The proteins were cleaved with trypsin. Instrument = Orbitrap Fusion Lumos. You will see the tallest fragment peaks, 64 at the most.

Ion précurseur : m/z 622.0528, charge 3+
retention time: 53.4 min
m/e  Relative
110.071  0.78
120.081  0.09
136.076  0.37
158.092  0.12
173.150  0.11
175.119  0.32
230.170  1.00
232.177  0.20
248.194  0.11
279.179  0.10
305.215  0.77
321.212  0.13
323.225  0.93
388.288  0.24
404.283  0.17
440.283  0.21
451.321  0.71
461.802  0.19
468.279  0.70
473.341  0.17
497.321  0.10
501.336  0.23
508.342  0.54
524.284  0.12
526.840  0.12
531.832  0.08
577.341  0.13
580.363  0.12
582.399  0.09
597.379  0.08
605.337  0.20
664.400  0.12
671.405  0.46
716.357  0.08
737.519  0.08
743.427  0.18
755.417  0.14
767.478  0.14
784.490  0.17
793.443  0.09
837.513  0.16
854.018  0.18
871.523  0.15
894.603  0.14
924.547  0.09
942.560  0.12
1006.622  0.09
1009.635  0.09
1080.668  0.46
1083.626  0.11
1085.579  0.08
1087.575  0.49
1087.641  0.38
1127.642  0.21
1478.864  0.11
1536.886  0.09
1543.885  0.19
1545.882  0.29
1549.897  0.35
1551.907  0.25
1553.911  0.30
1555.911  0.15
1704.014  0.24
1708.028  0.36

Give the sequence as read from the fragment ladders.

Precursor m/z 622.0528, charge 3+, neutral mass 1863.137 Da.

y ladder from the C-terminus, baseline water + proton = 19.018:
y1 451.321: +432.303 = K(+304.21)
y2 508.342: +57.021 = G
y3 671.405: +163.063 = Y
y4 784.490: +113.085 = L/I
y5 871.523: +87.033 = S
y6 942.560: +71.037 = A
y8 1127.642: +185.082 = a gap that may be A + N, or G + Q (this step gives no order)
What remains between the final y ion and the whole peptide (MH+)? 736.50 = K(+304.21) with the terminal +304.21

Beginning at a proton (1.007), read the b ions from the N-terminus:
b1 737.519: +736.512 = K(+304.21) with the terminal +304.21
b ion 1080.668: +343.149 = a gap, left open

Reading, N- to C-terminus: [TMTpro]-K[TMTpro][gap 185.082]ASLYGK[TMTpro] (unresolved stretches are given as masses). Leu and Ile weigh the same, so both are written L.

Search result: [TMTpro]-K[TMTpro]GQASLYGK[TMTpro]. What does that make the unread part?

Gap 185.082 -> GQ (185.080)
Peptide mass: 1863.140 Da (calculated).

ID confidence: 0.99
Peak annotations:
cleaved tag: 305.215
y1: 451.321
y2: 508.342
b5: 1080.668
y3: 671.405
immonium Y: 136.076
y8: 1127.642
b3^2: 461.802
y4: 784.490
y5: 871.523
a3: 894.603
y6: 942.560
b4^2: 497.321
y6-H2O: 924.547
b5-H2O^2: 531.832
b1: 737.519
b6^2: 597.379